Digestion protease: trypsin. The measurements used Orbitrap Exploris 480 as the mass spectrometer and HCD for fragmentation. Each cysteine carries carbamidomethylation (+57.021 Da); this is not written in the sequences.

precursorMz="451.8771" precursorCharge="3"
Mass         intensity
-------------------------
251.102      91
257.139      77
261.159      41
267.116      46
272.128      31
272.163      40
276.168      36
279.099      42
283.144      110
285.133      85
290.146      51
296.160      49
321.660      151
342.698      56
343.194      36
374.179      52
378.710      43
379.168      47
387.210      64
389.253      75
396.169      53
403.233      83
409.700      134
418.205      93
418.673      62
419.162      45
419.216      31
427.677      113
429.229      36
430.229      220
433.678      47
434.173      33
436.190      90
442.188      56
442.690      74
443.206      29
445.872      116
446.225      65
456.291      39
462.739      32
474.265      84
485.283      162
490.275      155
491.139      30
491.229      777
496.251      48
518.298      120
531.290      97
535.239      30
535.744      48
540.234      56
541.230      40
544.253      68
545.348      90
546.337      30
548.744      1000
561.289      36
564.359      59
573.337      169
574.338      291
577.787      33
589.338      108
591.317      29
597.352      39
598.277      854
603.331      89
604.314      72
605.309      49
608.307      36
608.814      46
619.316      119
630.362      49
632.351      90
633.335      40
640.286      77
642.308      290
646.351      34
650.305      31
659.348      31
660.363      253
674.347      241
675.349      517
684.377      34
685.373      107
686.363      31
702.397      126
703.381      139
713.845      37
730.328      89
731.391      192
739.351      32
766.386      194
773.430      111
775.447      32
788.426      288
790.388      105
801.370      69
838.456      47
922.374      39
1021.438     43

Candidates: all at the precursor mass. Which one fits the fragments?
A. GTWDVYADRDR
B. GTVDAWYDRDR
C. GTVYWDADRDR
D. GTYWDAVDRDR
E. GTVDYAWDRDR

E = GTVDYAWDRDR. Matching b and y ions: 2 for A, 4 for B, 4 for C, 3 for D and 6 for E.

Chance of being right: 0.99
Fragment assignments:
  290.15 y2
  374.18 y5 2+
  409.70 y6 2+
  445.87 p-H2O 3+
  491.23 y7 2+
  540.23 y8-NH3 2+
  548.74 y8 2+
  598.28 y9 2+
  640.29 y10-NH3 2+
  730.33 y5-NH3
  801.37 y6-NH3